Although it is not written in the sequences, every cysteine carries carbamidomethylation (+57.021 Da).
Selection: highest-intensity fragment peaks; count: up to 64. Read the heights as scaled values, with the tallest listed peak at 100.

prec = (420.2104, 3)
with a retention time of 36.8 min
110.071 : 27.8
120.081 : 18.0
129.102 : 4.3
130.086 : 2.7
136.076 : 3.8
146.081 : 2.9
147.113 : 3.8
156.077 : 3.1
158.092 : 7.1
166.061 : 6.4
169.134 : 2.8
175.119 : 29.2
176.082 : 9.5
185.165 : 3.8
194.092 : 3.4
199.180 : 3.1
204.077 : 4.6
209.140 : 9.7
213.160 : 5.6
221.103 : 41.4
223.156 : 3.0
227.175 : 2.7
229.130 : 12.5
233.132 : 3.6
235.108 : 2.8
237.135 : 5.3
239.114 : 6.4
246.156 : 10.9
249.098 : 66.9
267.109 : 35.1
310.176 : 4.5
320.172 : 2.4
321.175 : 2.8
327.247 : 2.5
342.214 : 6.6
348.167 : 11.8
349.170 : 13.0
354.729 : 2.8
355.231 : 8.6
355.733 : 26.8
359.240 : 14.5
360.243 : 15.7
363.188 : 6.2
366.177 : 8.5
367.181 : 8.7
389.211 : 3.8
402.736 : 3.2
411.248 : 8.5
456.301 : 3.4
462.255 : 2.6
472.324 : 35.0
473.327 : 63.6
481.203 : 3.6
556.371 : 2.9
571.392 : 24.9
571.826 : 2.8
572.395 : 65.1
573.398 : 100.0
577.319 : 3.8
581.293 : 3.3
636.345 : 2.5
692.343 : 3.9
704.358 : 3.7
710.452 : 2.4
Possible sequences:
1) HIDDFNDKVR (prob. 85%)
2) something else (prob. 15%)
Modifications: none
Error: -0.7 ppm
Backbone bonds with an ion: 3 of 9
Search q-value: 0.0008
Protein's organism: Mycobacterium tuberculosis
Residues whose order the peaks leave open: H1-D3, F5-V9
Annotation: imm(H) 110.07, imm(F) 120.08, y1-NH3 158.09, y1 175.12, a2 223.16, b3-H2O 348.17, b3 366.18, b4 481.20

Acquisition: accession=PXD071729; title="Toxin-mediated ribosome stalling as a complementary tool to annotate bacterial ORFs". The sample under study is from Mycobacterium tuberculosis H37Rv. Protein cleavage by trypsin. Run on Orbitrap Eclipse.